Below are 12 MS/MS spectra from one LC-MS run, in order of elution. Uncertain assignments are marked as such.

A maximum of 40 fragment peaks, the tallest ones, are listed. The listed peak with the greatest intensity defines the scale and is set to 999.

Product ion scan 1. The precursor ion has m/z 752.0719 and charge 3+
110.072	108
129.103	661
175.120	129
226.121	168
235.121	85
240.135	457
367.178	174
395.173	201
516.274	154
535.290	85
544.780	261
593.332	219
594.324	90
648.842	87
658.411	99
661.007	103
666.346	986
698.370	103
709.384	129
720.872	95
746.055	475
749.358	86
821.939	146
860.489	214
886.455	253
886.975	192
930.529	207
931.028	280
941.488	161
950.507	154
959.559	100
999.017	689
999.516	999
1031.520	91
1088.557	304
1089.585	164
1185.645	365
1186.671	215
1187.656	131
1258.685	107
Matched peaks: y1+ 175.120, y6+ 658.411, y7+ 860.489, y8+ 959.559, y10+ 1185.645, y10++ 593.332, y16++ 930.529, b4+ 395.173, b10++ 535.290, a4+ 367.178, Imm-H 110.072, y16++ M+1 931.028
Putative IDs:
#1 GAEHPHLAQKPEVW(ox)AVQGKR 40%
Measured neutral mass: 2253.194 Da

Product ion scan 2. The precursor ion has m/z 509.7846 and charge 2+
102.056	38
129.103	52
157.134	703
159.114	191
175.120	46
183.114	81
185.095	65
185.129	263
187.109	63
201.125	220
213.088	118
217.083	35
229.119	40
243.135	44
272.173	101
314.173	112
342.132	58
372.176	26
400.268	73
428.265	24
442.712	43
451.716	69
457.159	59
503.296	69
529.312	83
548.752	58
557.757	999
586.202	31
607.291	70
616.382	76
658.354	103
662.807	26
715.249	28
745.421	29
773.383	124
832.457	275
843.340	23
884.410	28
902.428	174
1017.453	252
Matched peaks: y1+ 175.120, y4+ 503.296, y5+ 616.382, y6+ 745.421, y7+ 832.457, b2+ 187.109, a2+ 159.114, Imm-E 102.056
Putative IDs:
#1 SVSEITQVR 90%
Elemental formula: C42H75N13O16 | Protein: Coat F domain (DEACI_2870, A0A8S0XYI2) | Residues: 68-76 | Measured neutral mass: 1017.555 Da | Cleavage: one end was not made by the enzyme

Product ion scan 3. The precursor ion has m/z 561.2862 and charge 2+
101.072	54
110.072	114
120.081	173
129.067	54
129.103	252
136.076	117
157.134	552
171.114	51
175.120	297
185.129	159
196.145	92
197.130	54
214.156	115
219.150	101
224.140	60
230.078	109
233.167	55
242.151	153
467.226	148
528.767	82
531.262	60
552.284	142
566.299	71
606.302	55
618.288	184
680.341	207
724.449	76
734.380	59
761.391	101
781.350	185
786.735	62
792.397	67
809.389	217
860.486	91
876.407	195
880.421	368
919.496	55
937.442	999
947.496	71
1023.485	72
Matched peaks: y1+ 175.120, y3+ 467.226, y4+ 566.299, y5+ 680.341, y6+ 809.389, y7+ 880.421, y8+ 937.442, b2+ 185.129, b3+ 242.151, b3-H2O+ 224.140, a2+ 157.134, a3+ 214.156, prec-H2O++ 552.284, int. GA-CO 101.072, int. GA 129.067, int. LG 171.114, Imm-Y 136.076
Putative IDs:
#1 ALGAENVYER 99%
Elemental formula: C48H76N14O17 | Protein: Adenylyl-sulfate reductase (DEACI_0465, A0A8S0XAH9) | Residues: 150-159 | Measured neutral mass: 1120.558 Da | Cleavage: one end was not made by the enzyme

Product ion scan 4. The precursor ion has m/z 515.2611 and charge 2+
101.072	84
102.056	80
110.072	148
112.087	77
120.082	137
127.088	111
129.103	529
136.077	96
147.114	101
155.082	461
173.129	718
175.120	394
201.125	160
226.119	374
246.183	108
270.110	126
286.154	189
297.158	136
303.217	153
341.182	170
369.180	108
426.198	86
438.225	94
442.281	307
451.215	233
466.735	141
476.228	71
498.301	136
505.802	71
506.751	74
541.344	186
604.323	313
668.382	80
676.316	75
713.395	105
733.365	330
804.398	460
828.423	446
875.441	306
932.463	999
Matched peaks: y1+ 147.114, y2+ 303.217, y4+ 604.323, y5+ 733.365, y6+ 804.398, y7+ 875.441, y7++ 438.225, y8+ 932.463, y8++ 466.735, b2+ 155.082, b3+ 226.119, b4+ 297.158, b5+ 426.198, y1-H2O+ 129.103, a2+ 127.088, prec-NH3++ 506.751, Imm-E 102.056, Imm-R-NH3 112.087
Putative IDs:
#1 PGAAEWDRK 99%
Elemental formula: C45H68N14O14 | Protein: Phosphomethylpyrimidine synthase (thiC, A0A8S0Y2N4) | Residues: 362-370 | Measured neutral mass: 1028.508 Da | Cleavage: one end was not made by the enzyme

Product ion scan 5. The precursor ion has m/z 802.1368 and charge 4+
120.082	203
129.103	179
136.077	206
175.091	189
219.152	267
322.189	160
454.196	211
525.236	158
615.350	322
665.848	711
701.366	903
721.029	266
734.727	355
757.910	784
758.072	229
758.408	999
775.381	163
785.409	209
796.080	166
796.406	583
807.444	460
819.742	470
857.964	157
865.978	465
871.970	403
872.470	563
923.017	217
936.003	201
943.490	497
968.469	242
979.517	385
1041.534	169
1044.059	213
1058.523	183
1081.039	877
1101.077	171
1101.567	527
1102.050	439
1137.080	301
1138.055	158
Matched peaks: y13++ 665.848, y14++ 701.366, y15++ 757.910, y16++ 807.444, y17++ 871.970, y18++ 936.003, y19++ 979.517, y21++ 1101.567, y22++ 1137.080, y1-H2O+ 129.103, b5-H2O+ 454.196, b6-H2O+ 525.236, y15++ M+1 758.408, y17++ M+1 872.470
Putative IDs:
#1 ESSPAASTW(ox)ADESQEVLAGTGERELGGNGRK 35%
Measured neutral mass: 3204.518 Da

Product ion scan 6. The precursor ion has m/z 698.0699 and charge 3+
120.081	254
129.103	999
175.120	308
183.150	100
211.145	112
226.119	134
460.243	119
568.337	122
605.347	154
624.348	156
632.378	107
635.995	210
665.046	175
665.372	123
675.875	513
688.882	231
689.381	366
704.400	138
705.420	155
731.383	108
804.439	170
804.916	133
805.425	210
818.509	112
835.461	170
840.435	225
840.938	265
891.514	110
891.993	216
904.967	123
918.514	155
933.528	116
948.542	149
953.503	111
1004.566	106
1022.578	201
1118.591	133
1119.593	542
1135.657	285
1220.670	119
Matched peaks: y1-H2O+ 129.103
Putative IDs:
#1 VPIIVAINKIDKENANPDK selected as M+1 45%
Measured neutral mass: 2091.188 Da (M+1 peak)

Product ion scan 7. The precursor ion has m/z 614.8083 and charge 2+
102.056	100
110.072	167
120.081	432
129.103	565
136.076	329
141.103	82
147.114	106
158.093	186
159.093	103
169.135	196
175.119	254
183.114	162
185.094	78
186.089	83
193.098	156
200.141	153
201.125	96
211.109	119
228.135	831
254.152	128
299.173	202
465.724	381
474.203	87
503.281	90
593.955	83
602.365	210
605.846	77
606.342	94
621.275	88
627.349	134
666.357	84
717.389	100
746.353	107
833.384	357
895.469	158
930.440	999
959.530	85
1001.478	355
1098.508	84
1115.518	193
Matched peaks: y1+ 147.114, y5+ 746.353, y6+ 833.384, y7+ 930.440, y7++ 465.724, y8+ 1001.478, y9+ 1115.518, b2+ 228.135, b3+ 299.173, y1-H2O+ 129.103, b2-NH3+ 211.109, a2+ 200.141, int. NA-CO 158.093, int. PS 185.094, int. NA 186.089, int. PSAW(diox) 474.203, Imm-F 120.081, Imm-Y 136.076, Imm-W 159.093
Putative IDs:
#1 INAPSAW(diox)FYK 85%
Elemental formula: C59H81N13O16 | Protein: Sulfite reductase (NADPH) (DEACI_0668, A0A8S0W6P1) | Residues: 89-98 | Measured neutral mass: 1227.602 Da

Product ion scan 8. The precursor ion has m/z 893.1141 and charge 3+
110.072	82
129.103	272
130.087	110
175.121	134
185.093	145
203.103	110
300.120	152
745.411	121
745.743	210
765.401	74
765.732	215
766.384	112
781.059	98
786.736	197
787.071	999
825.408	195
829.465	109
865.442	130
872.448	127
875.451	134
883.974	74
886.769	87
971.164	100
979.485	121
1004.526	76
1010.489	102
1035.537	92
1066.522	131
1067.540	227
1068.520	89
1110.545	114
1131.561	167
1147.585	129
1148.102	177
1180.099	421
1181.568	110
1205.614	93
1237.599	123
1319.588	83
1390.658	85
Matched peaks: y1+ 175.121, y6+ 766.384, y7+ 865.442, y8+ 979.485, y9+ 1066.522, y15++ 872.448, y17++ 1010.489, y21+++ 786.736, b2+ 203.103, b2-H2O+ 185.093, b3-H2O+ 300.120, prec-NH3+++ 886.769, Imm-H 110.072, y21+++ M+1 787.071
Putative IDs:
#1 TTDPGALEM(ox)LKIAHDSNVETVFDR selected as M+2 55%
#2 TTDPGALEM(ox)LKIAHDSN(deam)VETVFDR selected as M+1 30%
Either deamidation, or the instrument picked a heavier isotope.
Protein: Carbon monoxide dehydrogenase (DEACI_1305, A0A8S0WZ83) | Residues: 28-51 | Measured neutral mass: 2676.320 Da (M+2 peak)

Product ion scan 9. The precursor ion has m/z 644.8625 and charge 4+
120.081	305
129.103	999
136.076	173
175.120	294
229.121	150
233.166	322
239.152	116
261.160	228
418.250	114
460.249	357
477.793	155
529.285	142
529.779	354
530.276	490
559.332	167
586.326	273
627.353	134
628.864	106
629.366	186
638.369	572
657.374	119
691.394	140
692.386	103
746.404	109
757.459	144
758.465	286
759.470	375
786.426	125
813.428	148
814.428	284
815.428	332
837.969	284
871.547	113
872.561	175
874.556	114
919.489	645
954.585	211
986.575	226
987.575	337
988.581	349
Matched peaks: y6+ 691.394, y8+ 919.489, y8++ 460.249, b2+ 261.160, y1-H2O+ 129.103, a2+ 233.166, Imm-F 120.081
Putative IDs:
#1 IFALTGKVNNTGLVEVPMGMSLRK selected as M+1 55%
Measured neutral mass: 2575.421 Da (M+1 peak)

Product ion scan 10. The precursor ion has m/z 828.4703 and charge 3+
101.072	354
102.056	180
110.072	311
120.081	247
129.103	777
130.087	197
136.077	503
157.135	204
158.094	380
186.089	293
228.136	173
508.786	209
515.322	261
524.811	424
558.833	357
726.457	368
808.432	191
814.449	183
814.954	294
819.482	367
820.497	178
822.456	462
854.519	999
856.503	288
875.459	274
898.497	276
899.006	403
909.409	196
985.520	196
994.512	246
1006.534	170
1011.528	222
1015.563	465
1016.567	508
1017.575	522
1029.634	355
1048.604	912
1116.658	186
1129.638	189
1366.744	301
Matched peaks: y7+ 819.482, y9+ 1029.634, y9++ 515.322, y10+ 1116.658, y10++ 558.833, y15++ 814.954, b6+ 726.457, b7+ 854.519, b12+ 1366.744, y1-NH3+ 158.094, prec-NH3+++ 822.456, Imm-Q 101.072, Imm-E 102.056, Imm-F 120.081
Putative IDs:
#1 TRLELLQPTQADSPIGKFLAQR selected as M+1 60%
Measured neutral mass: 2482.389 Da (M+1 peak)

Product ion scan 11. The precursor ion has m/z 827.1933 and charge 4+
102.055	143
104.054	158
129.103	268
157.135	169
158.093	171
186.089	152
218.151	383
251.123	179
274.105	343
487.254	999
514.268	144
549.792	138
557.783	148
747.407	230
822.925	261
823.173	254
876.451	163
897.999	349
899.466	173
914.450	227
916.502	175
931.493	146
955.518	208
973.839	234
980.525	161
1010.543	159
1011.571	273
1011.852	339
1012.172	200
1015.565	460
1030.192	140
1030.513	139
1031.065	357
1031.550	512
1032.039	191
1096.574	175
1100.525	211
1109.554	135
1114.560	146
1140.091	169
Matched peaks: y8+ 1015.565, y15++ 897.999, y16++ 955.518, b2+ 186.089, b10++ 549.792, y1-H2O+ 129.103, y17-H2O++ 1010.543, a2+ 158.093, Imm-E 102.055
Putative IDs:
#1 NATVDKLLNEAVQN(deam)PNLDQVIPTYHKIEK 40%
#2 NATVDKLLNEAVQ(deam)NPNLDQVIPTYHKIEK 5%
Localization is not certain.
Measured neutral mass: 3304.744 Da

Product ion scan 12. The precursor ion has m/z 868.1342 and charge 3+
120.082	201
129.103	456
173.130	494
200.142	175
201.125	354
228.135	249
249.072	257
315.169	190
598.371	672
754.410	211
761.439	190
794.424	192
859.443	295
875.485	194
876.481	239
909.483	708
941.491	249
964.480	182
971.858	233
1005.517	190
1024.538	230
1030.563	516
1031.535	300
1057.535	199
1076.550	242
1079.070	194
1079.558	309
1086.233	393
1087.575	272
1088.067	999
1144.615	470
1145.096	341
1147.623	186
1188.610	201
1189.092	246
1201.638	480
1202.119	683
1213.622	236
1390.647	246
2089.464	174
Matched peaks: y5+ 598.371, y6+ 761.439, y7+ 876.481, y8+ 1005.517, y9+ 1076.550, y15++ 909.483, y17++ 1030.563, y18++ 1088.067, y19++ 1144.615, y20++ 1201.638, b2+ 201.125, b3+ 315.169, y7-NH3+ 859.443, y18-H2O++ 1079.070, y18-NH3++ 1079.558, a2+ 173.130, int. LN-CO 200.142, int. LN 228.135, Imm-F 120.082
Putative IDs:
#1 SLNLDELPRFLDLAEN(deam)YPLNVR 85%
Elemental formula: C117H184N30O37 | Protein: GTP 3',8-cyclase (moaA, A0A8S0X4F2) | Residues: 163-184 | Measured neutral mass: 2601.381 Da

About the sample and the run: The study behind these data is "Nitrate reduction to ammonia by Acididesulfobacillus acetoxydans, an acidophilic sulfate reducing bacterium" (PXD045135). Taxon: Acididesulfobacillus acetoxydans. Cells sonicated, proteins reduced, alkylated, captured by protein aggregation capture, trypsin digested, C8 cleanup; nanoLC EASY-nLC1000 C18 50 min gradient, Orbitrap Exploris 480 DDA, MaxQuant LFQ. Conditions of this sample: strain: DSM 29876; material: cells; medium: anoxic basal medium with glycerol and yeast extract; time: mid-exponential phase; treatment: sulfate as electron acceptor (20 mM sulfate). The protease here was trypsin. MS2 spectra: HCD, acquired on Orbitrap Exploris 480.